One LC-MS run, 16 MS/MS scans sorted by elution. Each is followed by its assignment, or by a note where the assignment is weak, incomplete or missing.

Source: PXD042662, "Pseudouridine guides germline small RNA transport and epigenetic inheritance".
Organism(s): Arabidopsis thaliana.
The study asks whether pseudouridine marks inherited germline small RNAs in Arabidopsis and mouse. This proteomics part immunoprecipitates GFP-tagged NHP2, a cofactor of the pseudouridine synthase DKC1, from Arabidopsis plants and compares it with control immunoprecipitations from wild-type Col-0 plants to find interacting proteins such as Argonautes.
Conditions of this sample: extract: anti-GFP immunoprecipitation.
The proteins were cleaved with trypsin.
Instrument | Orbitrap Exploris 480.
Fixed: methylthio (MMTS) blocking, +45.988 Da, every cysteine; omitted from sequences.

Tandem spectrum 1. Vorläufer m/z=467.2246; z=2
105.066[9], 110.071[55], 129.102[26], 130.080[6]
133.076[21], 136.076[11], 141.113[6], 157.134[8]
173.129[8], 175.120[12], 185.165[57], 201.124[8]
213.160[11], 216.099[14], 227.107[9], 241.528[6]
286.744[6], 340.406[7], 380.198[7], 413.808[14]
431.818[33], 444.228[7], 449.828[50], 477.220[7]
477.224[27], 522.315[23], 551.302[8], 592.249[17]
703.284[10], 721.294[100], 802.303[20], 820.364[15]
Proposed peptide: LVEN(deam)GNMR
Certainty: 0.99
Modifications: deamidation on N4 | Bond coverage: 5 of 7
Peak labels: y(1) = 175.12, a(2) = 185.17, b(2) = 213.16, y(4) = 477.22, y(5) = 592.25, y(6)-H2O = 703.28, y(6) = 721.29, y(7) = 820.36

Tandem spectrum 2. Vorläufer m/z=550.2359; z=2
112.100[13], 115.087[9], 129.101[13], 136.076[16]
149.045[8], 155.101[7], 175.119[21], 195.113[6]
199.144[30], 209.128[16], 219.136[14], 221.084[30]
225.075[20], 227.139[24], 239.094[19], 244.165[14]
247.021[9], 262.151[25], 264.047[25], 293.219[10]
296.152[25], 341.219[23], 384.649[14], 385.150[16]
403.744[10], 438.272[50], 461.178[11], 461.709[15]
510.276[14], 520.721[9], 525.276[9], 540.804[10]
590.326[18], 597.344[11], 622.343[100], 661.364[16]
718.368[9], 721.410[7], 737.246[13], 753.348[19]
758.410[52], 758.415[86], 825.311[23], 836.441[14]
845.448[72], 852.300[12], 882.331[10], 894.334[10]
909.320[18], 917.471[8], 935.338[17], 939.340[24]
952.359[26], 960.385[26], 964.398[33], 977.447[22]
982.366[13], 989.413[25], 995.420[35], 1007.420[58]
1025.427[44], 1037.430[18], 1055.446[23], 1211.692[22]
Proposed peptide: NCDVPHVNR
Certainty: 0.55
Peak labels: y(1) = 175.12, b(2)-NH3 = 247.02, b(2) = 264.05, y(5) = 622.34, y(6) = 721.41, y(7) = 836.44

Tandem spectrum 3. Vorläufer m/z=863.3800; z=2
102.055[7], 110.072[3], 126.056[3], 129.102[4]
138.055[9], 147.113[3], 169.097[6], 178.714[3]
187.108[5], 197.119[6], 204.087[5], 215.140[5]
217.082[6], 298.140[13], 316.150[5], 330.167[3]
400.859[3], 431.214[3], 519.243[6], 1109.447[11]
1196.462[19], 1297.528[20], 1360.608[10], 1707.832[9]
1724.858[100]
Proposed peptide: VSELTSGMN(deam)SAEEENK
Certainty: 0.75
Peak labels: imm. E = 102.06, y(1)-H2O = 129.10, y(1) = 147.11, b(2)-H2O = 169.10, b(2) = 187.11, b(3)-H2O = 298.14, b(3) = 316.15, internal SEL = 330.17, internal SELT = 431.21, y(4) = 519.24, y(10) = 1109.45, y(11) = 1196.46, y(12) = 1297.53

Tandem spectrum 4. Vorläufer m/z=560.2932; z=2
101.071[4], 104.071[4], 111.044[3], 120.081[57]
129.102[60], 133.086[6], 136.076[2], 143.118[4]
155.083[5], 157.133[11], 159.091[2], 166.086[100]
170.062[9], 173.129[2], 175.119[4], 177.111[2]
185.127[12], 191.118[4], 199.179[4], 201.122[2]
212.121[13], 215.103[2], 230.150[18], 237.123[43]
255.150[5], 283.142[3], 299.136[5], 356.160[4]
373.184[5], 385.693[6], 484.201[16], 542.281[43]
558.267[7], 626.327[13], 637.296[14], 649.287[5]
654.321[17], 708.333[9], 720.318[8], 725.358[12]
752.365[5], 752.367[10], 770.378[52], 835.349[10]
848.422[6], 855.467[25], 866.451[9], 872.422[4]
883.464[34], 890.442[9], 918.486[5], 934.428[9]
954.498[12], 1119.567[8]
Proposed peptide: TKPNSGQGLAF
Certainty: 0.60
Peak labels: imm. Q = 101.07, imm. F = 120.08, internal LA-CO = 157.13, y(1) = 166.09, internal LA = 185.13, b(2) = 230.15, y(2) = 237.12, internal PNS = 299.14, b(8)^2+ = 385.69, b(8)-H2O = 752.37, b(8) = 770.38, a(9) = 855.47, y(9)-H2O = 872.42, b(9) = 883.46, y(9) = 890.44, b(10) = 954.50

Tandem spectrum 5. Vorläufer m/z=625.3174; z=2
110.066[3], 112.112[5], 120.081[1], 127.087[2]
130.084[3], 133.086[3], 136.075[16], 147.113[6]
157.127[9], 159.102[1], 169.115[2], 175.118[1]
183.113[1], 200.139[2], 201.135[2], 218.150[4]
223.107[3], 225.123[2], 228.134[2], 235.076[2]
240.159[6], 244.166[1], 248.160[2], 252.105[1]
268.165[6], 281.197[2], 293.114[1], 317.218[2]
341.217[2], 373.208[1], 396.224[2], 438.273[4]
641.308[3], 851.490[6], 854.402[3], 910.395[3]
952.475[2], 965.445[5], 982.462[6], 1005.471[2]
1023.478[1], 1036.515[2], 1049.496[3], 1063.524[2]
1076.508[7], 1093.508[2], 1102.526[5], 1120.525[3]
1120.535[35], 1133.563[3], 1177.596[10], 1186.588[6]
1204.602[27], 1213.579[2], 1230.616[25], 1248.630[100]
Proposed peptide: (+26)-IQQNMYEVAK
Certainty: 0.75
Peak labels: a(1) = 112.11, imm. Y = 136.08, y(1) = 147.11, y(2)-H2O = 200.14, y(2) = 218.15, b(2) = 268.17, y(3) = 317.22, b(3) = 396.22, b(5) = 641.31, y(7) = 854.40, y(8)-NH3 = 965.45, y(8) = 982.46

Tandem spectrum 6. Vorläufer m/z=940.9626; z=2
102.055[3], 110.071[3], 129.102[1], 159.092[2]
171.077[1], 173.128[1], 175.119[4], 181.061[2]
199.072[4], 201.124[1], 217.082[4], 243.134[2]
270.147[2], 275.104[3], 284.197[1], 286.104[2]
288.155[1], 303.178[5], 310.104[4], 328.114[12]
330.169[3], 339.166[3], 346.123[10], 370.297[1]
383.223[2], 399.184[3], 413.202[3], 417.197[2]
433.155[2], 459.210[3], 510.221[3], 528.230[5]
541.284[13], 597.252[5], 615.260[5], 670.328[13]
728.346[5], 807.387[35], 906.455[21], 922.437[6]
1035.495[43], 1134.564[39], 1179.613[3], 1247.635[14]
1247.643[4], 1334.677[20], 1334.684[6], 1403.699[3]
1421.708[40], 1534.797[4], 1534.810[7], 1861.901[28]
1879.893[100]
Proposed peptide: ESELSSLVEVHETHQR selected as M+1
Certainty: 0.99
Modifications: none | Bond coverage: 13 of 15
Peak labels: a(1) = 102.06, imm. H = 110.07, internal LS-CO = 173.13, y(1) = 175.12, b(2)-H2O = 199.07, internal LS = 201.12, b(2) = 217.08, internal EL = 243.13, internal LSS-H2O = 270.15, internal LSS = 288.16, y(2) = 303.18, b(3)-H2O = 328.11, b(3) = 346.12, internal SELS = 417.20, b(4) = 459.21, b(5)-H2O = 528.23, y(4) = 541.28, b(6)-H2O = 615.26, y(5) = 670.33, b(7)-H2O = 728.35, y(6) = 807.39, y(7) = 906.46, y(8) = 1035.50, y(9) = 1134.56, y(10) = 1247.64, y(11) = 1334.68, y(12)-H2O = 1403.70, y(12) = 1421.71, y(13) = 1534.80

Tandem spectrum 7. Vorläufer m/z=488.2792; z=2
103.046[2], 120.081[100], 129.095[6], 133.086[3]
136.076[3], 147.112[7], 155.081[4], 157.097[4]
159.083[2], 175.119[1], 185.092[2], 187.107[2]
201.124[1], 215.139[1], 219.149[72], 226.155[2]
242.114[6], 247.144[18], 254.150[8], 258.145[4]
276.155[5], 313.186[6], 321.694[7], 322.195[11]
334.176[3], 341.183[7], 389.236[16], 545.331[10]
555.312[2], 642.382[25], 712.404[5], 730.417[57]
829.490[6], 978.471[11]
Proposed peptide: FVSPGVLEK
Certainty: 0.99
Modifications: none | Bond coverage: 6 of 8
Peak labels: imm. F = 120.08, y(1) = 147.11, internal PG = 155.08, internal GV = 157.10, internal SP = 185.09, internal VS = 187.11, a(2) = 219.15, internal SPG = 242.11, b(2) = 247.14, internal PGV = 254.15, y(2)-H2O = 258.15, y(2) = 276.16, y(6)^2+ = 321.69, b(3) = 334.18, internal VSPG = 341.18, y(3) = 389.24, y(5) = 545.33, y(6) = 642.38

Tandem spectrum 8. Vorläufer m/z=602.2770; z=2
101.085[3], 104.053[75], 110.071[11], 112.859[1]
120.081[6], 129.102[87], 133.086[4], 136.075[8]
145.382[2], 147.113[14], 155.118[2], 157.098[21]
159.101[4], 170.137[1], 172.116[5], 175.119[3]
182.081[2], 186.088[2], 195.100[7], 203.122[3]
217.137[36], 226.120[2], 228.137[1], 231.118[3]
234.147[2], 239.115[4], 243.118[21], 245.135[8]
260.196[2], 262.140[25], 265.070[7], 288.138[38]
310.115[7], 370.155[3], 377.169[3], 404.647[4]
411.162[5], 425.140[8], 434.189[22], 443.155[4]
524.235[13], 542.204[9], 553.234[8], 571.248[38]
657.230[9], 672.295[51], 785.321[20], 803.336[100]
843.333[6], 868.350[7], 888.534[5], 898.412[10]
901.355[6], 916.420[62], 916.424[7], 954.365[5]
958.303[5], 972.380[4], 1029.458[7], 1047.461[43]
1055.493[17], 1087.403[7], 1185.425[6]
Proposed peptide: GVMIMTHGDDK
Certainty: 0.99
Modifications: none | Bond coverage: 9 of 10
Peak labels: imm. M = 104.05, imm. H = 110.07, a(2) = 129.10, y(1) = 147.11, b(2) = 157.10, internal VM-CO = 203.12, internal VM = 231.12, internal TH = 239.12, y(2) = 262.14, b(3) = 288.14, internal HGD = 310.12, internal MTH = 370.16, y(3) = 377.17, internal THGD = 411.16, internal HGDD = 425.14, y(4) = 434.19, y(9)^2+ = 524.24, y(5)-H2O = 553.23, y(5) = 571.25, y(6) = 672.30, y(7)-H2O = 785.32, y(7) = 803.34, y(8)-H2O = 898.41, y(8) = 916.42, y(9)-H2O = 1029.46, y(9) = 1047.46

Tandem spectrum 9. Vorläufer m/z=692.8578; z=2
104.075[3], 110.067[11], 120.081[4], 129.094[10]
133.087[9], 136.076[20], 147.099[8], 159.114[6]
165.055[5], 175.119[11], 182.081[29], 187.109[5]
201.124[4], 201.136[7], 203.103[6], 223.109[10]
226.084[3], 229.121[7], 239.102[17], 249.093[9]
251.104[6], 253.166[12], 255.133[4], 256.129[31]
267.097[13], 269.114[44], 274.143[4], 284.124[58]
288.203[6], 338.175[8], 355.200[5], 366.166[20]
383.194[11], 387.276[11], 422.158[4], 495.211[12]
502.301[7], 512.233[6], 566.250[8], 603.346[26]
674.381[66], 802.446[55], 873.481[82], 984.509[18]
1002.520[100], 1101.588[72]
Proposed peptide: (+26)-QEVEAQATDVLR
Certainty: 0.50
Peak labels: y(1) = 175.12, a(2) = 256.13, b(2)-NH3 = 267.10, b(2) = 284.12, y(2) = 288.20, a(3) = 355.20, b(3)-NH3 = 366.17, b(3) = 383.19, y(3) = 387.28, b(4)-NH3 = 495.21, y(4) = 502.30, b(4) = 512.23, b(5)-NH3 = 566.25, y(5) = 603.35, y(6) = 674.38, y(7) = 802.45, y(8) = 873.48, y(9)-H2O = 984.51, y(9) = 1002.52, y(10) = 1101.59

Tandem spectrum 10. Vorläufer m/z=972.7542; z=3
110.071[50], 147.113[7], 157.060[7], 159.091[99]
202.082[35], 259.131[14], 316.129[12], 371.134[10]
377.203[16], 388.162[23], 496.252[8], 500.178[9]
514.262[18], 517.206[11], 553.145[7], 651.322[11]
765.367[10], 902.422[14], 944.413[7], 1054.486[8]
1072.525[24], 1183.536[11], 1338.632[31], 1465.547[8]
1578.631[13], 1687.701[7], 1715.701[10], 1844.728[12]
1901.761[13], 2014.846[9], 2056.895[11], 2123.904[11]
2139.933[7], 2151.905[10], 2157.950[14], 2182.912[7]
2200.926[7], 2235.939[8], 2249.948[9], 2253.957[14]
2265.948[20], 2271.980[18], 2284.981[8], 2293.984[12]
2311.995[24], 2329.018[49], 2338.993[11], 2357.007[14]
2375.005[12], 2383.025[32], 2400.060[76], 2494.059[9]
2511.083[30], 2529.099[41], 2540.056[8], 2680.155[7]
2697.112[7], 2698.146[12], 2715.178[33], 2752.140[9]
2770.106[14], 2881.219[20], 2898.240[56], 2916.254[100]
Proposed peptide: unidentified

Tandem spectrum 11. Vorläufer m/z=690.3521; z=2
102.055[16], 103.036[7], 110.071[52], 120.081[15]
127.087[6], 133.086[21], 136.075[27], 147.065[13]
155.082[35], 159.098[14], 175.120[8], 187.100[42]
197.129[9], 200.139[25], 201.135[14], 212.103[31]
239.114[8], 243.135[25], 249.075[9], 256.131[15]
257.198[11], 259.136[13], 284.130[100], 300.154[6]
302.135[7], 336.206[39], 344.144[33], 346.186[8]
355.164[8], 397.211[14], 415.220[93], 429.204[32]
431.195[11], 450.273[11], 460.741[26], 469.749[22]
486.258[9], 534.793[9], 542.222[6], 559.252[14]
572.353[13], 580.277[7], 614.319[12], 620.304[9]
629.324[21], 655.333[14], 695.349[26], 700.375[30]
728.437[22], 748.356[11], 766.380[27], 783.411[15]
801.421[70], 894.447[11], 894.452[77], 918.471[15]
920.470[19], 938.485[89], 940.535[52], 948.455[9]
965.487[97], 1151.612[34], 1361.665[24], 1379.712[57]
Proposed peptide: VVHPFDAQAPGEL
Certainty: 0.90
Modifications: none | Bond coverage: 5 of 12
Peak labels: imm. E = 102.06, imm. H = 110.07, imm. F = 120.08, y(2)-H2O = 243.14, y(3)-H2O = 300.15, b(3) = 336.21, internal APGE = 355.16, y(4)-H2O = 397.21, y(4) = 415.22, internal PFDA = 431.20, y(5) = 486.26, internal PFDAQ = 559.25, y(6) = 614.32, b(6) = 695.35, b(7) = 766.38, b(8) = 894.45, b(9)-NH3 = 948.46, b(9) = 965.49

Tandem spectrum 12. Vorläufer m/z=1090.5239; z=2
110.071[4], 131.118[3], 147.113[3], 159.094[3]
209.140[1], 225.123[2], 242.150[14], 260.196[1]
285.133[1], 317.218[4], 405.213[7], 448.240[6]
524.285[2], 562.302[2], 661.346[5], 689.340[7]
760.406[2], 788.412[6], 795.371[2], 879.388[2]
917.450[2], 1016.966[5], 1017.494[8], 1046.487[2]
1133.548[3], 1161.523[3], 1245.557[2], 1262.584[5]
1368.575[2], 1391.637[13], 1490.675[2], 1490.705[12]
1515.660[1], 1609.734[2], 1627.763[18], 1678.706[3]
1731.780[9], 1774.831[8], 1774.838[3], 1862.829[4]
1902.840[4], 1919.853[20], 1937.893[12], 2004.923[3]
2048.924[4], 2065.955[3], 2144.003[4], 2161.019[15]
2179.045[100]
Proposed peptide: LQYFHVEEDRNWNMGIK selected as M+1
Certainty: 0.99
Modifications: none | Bond coverage: 14 of 16
Peak labels: imm. H = 110.07, y(1) = 147.11, imm. W = 159.09, b(2)-NH3 = 225.12, b(2) = 242.15, y(2) = 260.20, internal FH = 285.13, y(3) = 317.22, b(3) = 405.21, y(5) = 562.30, a(5) = 661.35, b(5) = 689.34, b(6) = 788.41, b(7) = 917.45, b(16)^2+ = 1016.97, b(8) = 1046.49, y(9) = 1133.55, b(9) = 1161.52, y(10)-NH3 = 1245.56, y(10) = 1262.58, y(11) = 1391.64, y(12) = 1490.71, y(13) = 1627.76, b(13) = 1731.78, y(14) = 1774.83, b(14) = 1862.83, b(15) = 1919.85, y(15) = 1937.89, y(16)-NH3 = 2048.92, y(16) = 2065.96, precursor = 2179.05

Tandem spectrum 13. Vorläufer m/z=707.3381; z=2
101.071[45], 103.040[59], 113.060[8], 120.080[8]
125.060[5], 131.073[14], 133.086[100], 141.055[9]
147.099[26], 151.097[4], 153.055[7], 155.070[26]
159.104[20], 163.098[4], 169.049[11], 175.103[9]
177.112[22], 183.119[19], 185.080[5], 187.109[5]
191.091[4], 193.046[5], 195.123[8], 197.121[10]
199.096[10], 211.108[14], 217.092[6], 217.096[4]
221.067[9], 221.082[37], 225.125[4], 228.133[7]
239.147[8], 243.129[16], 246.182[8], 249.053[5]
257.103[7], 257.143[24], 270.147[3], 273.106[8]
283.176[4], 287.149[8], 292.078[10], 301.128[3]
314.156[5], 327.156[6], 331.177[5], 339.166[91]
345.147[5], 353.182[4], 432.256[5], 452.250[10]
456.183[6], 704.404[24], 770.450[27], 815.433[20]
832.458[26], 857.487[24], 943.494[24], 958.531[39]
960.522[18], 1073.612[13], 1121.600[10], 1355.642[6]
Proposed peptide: ACAYTSPLQGISR selected as M+1
Certainty: 0.85
Modifications: only the fixed ones | Bond coverage: 5 of 12
Peak labels: imm. Q = 101.07, a(2) = 193.05, b(3) = 292.08, y(4) = 432.26, y(7) = 770.45, y(8) = 857.49, y(9) = 958.53, y(10) = 1121.60

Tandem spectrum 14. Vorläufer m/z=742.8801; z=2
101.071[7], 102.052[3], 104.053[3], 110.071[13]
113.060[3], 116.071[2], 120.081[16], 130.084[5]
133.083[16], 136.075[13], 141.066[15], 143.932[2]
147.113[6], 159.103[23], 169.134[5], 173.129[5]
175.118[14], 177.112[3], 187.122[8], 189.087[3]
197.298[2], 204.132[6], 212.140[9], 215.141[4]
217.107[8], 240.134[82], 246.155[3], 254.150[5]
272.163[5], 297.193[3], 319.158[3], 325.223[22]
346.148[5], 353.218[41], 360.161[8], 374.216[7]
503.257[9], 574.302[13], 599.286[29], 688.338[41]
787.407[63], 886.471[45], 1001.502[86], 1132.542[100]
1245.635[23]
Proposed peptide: (+26)-GGVIMDVVNAEQAR
Certainty: 0.90
Modifications: an acetaldehyde adduct on the N-terminus | Bond coverage: 11 of 13
Peak labels: imm. Q = 101.07, imm. M = 104.05, b(2) = 141.07, y(1) = 175.12, a(3) = 212.14, b(3) = 240.13, y(2) = 246.16, a(4) = 325.22, b(4) = 353.22, internal IMD = 360.16, y(3) = 374.22, y(4) = 503.26, b(6) = 599.29, y(6) = 688.34, y(7) = 787.41, y(8) = 886.47, y(9) = 1001.50, y(10) = 1132.54, y(11) = 1245.64

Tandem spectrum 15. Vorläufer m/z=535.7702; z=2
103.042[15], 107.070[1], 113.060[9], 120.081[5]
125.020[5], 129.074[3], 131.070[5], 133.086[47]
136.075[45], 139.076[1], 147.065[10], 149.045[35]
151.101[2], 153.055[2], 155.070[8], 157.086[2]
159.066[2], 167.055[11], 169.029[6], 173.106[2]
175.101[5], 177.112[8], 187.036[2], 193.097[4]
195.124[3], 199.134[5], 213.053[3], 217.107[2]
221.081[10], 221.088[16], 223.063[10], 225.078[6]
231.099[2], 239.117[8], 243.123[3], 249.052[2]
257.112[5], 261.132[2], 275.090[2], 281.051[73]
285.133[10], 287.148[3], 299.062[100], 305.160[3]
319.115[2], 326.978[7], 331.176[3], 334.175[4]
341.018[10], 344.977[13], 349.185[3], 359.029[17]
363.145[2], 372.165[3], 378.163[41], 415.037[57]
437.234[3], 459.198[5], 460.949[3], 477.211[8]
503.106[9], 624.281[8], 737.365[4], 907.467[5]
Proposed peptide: YGLIFHSSF
Certainty: 0.80
Peak labels: imm. F = 120.08, imm. Y = 136.08, a(2) = 193.10, b(2) = 221.09, b(3) = 334.18, y(4)-H2O = 459.20, y(4) = 477.21, y(5) = 624.28, y(6) = 737.37, y(8) = 907.47

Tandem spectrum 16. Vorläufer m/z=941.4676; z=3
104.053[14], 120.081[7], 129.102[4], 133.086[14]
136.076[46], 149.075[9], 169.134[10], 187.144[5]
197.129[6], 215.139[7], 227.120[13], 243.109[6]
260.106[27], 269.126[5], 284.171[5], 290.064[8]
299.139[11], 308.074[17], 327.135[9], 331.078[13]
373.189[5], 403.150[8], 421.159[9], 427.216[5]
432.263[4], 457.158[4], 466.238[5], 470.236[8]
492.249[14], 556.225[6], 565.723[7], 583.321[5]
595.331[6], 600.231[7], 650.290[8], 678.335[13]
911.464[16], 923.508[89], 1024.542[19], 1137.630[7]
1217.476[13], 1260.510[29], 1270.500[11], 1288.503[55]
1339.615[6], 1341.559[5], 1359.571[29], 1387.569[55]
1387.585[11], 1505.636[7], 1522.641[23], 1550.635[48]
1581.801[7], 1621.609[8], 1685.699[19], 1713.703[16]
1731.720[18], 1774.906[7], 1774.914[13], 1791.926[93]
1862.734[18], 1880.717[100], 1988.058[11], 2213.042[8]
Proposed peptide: GCTIIEGNPVPLTDNNIIEQALGEHK selected as M+1
Certainty: 0.90
Modifications: only the fixed ones | Bond coverage: 11 of 25
Peak labels: y(1)-H2O = 129.10, internal GNP = 269.13, y(2) = 284.17, b(3)-H2O = 290.06, b(3) = 308.07, b(4)-H2O = 403.15, b(4) = 421.16, y(4) = 470.24, y(5) = 583.32, y(8) = 911.46, y(9) = 1024.54, y(10) = 1137.63, y(14) = 1581.80, y(16)-NH3 = 1774.91, y(16) = 1791.93, y(18) = 1988.06